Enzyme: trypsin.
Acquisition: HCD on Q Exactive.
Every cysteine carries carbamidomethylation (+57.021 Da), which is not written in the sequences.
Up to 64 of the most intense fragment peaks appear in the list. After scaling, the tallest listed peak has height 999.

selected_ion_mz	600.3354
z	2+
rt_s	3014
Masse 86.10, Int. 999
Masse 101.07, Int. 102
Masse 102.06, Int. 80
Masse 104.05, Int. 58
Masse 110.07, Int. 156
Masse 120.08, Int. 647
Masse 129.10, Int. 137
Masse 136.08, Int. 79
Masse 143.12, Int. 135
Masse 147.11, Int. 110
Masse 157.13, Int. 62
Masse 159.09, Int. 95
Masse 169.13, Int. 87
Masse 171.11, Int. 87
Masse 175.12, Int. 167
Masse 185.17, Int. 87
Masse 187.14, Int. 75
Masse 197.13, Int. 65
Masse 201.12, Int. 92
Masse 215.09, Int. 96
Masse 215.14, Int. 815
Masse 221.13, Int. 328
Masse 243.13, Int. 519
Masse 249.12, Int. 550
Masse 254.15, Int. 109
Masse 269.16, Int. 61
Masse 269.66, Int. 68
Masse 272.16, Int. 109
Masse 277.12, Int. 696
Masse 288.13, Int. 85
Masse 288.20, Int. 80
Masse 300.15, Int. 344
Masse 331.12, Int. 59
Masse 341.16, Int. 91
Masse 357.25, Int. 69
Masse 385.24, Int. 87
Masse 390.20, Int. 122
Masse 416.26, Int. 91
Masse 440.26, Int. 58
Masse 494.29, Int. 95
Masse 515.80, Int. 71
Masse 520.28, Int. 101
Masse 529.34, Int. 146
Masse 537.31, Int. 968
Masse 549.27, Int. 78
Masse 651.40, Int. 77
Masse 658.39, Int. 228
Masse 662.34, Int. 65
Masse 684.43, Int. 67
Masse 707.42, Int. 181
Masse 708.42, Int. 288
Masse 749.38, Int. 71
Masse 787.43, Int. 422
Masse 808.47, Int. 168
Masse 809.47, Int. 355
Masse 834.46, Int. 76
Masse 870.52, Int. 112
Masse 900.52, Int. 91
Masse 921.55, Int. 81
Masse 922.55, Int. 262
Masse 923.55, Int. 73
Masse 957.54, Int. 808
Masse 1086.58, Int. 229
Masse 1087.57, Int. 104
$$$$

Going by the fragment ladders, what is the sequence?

The precursor sits at m/z 600.3354 with charge 2+, so the neutral mass is 1198.656 Da.

With water plus a proton (19.018) as the starting point, the y ladder from the C-terminus reads:
y1 175.12: +156.10 = R
y2 288.20: +113.08 = L/I
y3 416.26: +128.06 = Q
y4 529.34: +113.08 = L/I
y5 658.39: +129.05 = E
y6 787.43: +129.04 = E
y7 900.52: +113.09 = L/I
y8 957.54: +57.02 = G
y9 1086.58: +129.04 = E
Gap from the last y ion to MH+: 113.08 = L/I

With a proton (1.007) as the starting point, the b ladder from the N-terminus reads:
b2 243.13: +242.12 = a gap consistent with E + L/I, or K + N
b3 300.15: +57.02 = G

Match: IEGLEELQLR, calculated mass 1198.656 Da. The steps do not tell L from I, so the letters chosen there are not shown by the ladders.

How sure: very strong
Identified fragments: 86.10: immonium L/I; 215.14: a(2); 957.54: y(8); 243.13: b(2); 787.43: y(6); 300.15: b(3); 1086.58: y(9); 658.39: y(5); 175.12: y(1); 529.34: y(4); 272.16: a(3); 101.07: immonium Q; 416.26: y(3); 900.52: y(7); 288.20: y(2); 102.06: immonium E